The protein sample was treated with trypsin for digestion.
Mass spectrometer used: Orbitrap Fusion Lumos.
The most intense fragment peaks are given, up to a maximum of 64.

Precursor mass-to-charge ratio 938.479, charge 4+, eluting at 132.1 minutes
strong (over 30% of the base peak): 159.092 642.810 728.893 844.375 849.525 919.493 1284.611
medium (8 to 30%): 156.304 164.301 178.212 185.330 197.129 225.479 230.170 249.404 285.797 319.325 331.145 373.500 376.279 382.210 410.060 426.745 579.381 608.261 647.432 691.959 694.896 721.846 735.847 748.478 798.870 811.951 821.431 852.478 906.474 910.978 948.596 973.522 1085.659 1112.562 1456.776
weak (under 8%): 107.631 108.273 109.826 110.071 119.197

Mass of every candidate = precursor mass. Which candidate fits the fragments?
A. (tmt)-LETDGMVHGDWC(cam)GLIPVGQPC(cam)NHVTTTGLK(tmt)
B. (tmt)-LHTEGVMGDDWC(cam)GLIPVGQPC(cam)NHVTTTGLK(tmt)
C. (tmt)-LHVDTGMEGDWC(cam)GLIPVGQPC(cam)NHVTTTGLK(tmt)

Answer: C
The b and y ion matches total 15 for A, 14 for B and 18 for C.

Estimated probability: 99%
Assigned peaks: {"H immonium": 110.071, "W immonium": 159.092, "internal-PV": 197.129, "whole tag": 230.170, "internal-C(cam)GL": 331.145, "y1": 376.279, "internal-PVGQ": 382.210, "b6^2+": 426.745, "b3": 579.381, "internal-PC(cam)NHV": 608.261, "b10^2+": 642.810, "y4": 647.432, "y11^2+": 728.893, "b11^2+": 735.847, "y5": 748.478, "y13^2+": 821.431, "b13^2+": 844.375, "y6": 849.525, "b6": 852.478, "y15-NH3^2+": 910.978, "y15^2+": 919.493, "y7": 948.596, "y8": 1085.659, "b8": 1112.562, "b10": 1284.611, "y11": 1456.776}